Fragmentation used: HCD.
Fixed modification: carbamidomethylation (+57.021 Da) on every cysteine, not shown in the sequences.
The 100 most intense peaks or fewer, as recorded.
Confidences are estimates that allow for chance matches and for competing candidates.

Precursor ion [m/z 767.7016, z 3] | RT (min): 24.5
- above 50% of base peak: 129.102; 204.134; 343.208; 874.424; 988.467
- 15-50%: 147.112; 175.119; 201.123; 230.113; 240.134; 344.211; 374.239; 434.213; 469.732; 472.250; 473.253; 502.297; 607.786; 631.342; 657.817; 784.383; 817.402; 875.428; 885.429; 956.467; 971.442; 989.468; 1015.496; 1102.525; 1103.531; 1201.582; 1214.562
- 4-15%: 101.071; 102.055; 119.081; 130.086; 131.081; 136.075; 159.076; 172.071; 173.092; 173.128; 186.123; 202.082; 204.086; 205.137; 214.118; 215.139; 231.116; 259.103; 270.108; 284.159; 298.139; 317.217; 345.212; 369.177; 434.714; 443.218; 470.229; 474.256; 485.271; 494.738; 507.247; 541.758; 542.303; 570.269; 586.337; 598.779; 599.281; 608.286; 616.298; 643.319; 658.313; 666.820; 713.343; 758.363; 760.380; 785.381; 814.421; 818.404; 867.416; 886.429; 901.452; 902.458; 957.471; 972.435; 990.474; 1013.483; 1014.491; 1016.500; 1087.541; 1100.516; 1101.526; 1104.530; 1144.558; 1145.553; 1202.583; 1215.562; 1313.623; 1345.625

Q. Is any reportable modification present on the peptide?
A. No, none.

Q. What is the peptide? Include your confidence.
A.
#1 ASEKPAEATAGSGGVNGGEEQGLGK (0.99)

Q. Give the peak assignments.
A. [(101.07, "Imm-Q"), (102.06, "Imm-E"), (129.10, "y1-H2O"), (130.09, "y1-NH3"), (131.08, "a2"), (147.11, "y1"), (159.08, "b2"), (172.07, "int NG"), (173.09, "int AT"), (186.12, "y2-H2O"), (202.08, "int GSG"), (204.13, "y2"), (205.14, "y2 iso1"), (214.12, "int VN"), (230.11, "int TAG"), (231.12, "int TAG iso1"), (259.10, "int GSGG"), (270.11, "b3-H2O"), (298.14, "int PAE"), (317.22, "y3"), (369.18, "int PAEA"), (374.24, "y4"), (434.21, "b9-H2O(2+)"), (434.71, "b9-H2O(2+) iso1"), (443.22, "b9(2+)"), (469.73, "b10-H2O(2+)"), (470.23, "b10-H2O(2+) iso1"), (485.27, "y5-NH3"), (494.74, "y10(2+)"), (502.30, "y5"), (507.25, "b11(2+)"), (541.76, "b12-H2O(2+)"), (570.27, "b13-H2O(2+)"), (598.78, "b14-H2O(2+)"), (599.28, "b14-H2O(2+) iso1"), (607.79, "b14(2+)"), (608.29, "b14(2+) iso1"), (631.34, "y6"), (713.34, "b7"), (760.38, "y7"), (784.38, "b8"), (785.38, "b8 iso1"), (817.40, "y8"), (818.40, "y8 iso1"), (867.42, "b9-H2O"), (874.42, "y9"), (875.43, "y9 iso1"), (885.43, "b9"), (886.43, "b9 iso1"), (956.47, "b10"), (957.47, "b10 iso1"), (971.44, "y10-NH3"), (988.47, "y10"), (989.47, "y10 iso1"), (990.47, "y10 iso2"), (1013.48, "b11"), (1014.49, "b11 iso1"), (1087.54, "y11"), (1100.52, "b12"), (1101.53, "b12 iso1"), (1144.56, "y12"), (1145.55, "y12 iso1"), (1201.58, "y13"), (1202.58, "y13 iso1"), (1214.56, "b14"), (1215.56, "b14 iso1"), (1313.62, "b15"), (1345.63, "y15")]

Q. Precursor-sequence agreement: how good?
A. Error in ppm: -2.2 (calculated m/z 767.7033).

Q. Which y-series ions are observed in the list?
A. y1, y2, y3, y4, y5, y6, y7, y8, y9, y10, y11, y12, y13 and y15.

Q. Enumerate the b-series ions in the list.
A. b2, b7, b8, b9, b10, b11, b12, b14 and b15.

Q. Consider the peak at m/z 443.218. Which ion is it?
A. The identity of the m/z 443.218 peak is b9(2+): the first 9 residues (ASEKPAEAT), charge 2+.